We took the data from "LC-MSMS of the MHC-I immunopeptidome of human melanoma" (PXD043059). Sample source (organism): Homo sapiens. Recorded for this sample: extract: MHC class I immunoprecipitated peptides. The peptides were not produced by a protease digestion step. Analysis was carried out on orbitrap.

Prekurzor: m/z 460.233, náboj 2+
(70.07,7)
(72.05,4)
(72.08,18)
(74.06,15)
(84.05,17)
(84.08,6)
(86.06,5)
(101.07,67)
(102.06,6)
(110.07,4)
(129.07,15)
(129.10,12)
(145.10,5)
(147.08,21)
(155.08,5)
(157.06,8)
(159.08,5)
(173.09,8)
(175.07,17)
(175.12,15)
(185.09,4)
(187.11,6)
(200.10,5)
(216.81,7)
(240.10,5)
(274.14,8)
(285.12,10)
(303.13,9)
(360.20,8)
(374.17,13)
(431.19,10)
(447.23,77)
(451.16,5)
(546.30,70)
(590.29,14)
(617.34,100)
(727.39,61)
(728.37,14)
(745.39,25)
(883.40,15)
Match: SSQAVSNAR (secure)
PTMs: none
Formula: C35H62N14O15
Calculated monoisotopic mass: 918.4519 Da
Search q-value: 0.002
Taxon: Homo sapiens
Residues whose order the peaks leave open: N7-A8
Peak identities: 175.12 -> y1+, 360.20 -> y3+, 447.23 -> y4+, 546.30 -> y5+, 617.34 -> y6+, 745.39 -> y7+, 175.07 -> b2+, 303.13 -> b3+, 374.17 -> b4+, 727.39 -> y7-H2O+, 728.37 -> y7-NH3+, 157.06 -> b2-H2O+, 285.12 -> b3-H2O+, 147.08 -> a2+, 187.11 -> int. VS, 200.10 -> int. QA, 72.08 -> imm(V), 84.05 -> imm(Q-NH3), 101.07 -> imm(Q)